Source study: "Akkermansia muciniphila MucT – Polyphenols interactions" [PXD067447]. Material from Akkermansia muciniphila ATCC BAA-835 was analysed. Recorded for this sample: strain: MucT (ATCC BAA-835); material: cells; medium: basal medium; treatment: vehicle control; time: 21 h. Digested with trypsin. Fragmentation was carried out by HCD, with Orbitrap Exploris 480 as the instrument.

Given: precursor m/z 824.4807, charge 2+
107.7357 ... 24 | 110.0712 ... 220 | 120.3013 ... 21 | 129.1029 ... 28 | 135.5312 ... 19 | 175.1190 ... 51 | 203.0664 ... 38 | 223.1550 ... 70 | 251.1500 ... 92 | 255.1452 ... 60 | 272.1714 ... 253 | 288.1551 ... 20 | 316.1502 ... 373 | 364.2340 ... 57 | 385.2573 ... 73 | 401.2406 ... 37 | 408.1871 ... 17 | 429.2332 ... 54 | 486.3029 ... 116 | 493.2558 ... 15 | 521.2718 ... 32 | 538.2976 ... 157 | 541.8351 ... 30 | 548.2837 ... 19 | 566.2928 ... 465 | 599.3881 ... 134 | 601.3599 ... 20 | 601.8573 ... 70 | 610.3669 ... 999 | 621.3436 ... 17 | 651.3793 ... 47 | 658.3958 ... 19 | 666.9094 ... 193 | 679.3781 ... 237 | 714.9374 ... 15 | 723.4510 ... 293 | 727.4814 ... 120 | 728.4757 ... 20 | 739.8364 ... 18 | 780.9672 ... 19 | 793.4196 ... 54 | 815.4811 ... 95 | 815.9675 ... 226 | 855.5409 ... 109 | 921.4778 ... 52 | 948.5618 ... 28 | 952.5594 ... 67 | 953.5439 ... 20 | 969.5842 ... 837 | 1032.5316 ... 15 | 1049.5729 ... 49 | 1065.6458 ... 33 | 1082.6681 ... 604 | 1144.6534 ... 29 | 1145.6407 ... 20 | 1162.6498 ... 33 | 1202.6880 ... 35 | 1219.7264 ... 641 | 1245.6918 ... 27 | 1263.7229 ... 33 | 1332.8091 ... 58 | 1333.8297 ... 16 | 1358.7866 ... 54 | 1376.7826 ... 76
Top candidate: SDLIHINQKLTIPR (confidence 0.99)
Mods: none
Matched intensity: 95%
Cleavages seen: 13 of 13
Protein: Peptidoglycan-binding LysM (Amuc_0821, B2UQB9)
Measured neutral mass: 1646.947 Da
Assignments: {"610.37": "y(10)^2", "969.58": "y(8)", "1219.73": "y(10)", "1082.67": "y(9)", "566.29": "b(5)", "316.15": "b(3)", "723.45": "y(12)^2", "272.17": "y(2)", "679.38": "b(6)", "815.97": "prec-17^2", "110.07": "H immonium", "666.91": "y(11)^2", "538.30": "a(5)", "599.39": "y(5)", "727.48": "y(6)", "486.30": "y(4)", "855.54": "y(7)", "815.48": "prec-18^2", "251.15": "internal IH", "1376.78": "b(12)", "385.26": "y(3)", "601.86": "y(10)-17^2", "223.16": "internal IH-28", "952.56": "y(8)-17", "255.15": "y(2)-17", "1332.81": "y(11)", "364.23": "internal LIH", "1358.79": "b(12)-18", "429.23": "b(4)", "793.42": "b(7)", "921.48": "b(8)", "175.12": "y(1)", "1049.57": "b(9)", "651.38": "a(6)", "203.07": "b(2)", "401.24": "a(4)", "1065.65": "y(9)-17", "1162.65": "b(10)", "541.84": "y(9)^2", "1144.65": "b(10)-18", "1245.69": "b(11)-18", "1145.64": "b(10)-17", "601.36": "y(10)-18^2", "288.16": "a(3)", "658.40": "y(11)-17^2", "780.97": "y(13)^2", "548.28": "b(5)-18", "714.94": "y(12)-17^2"}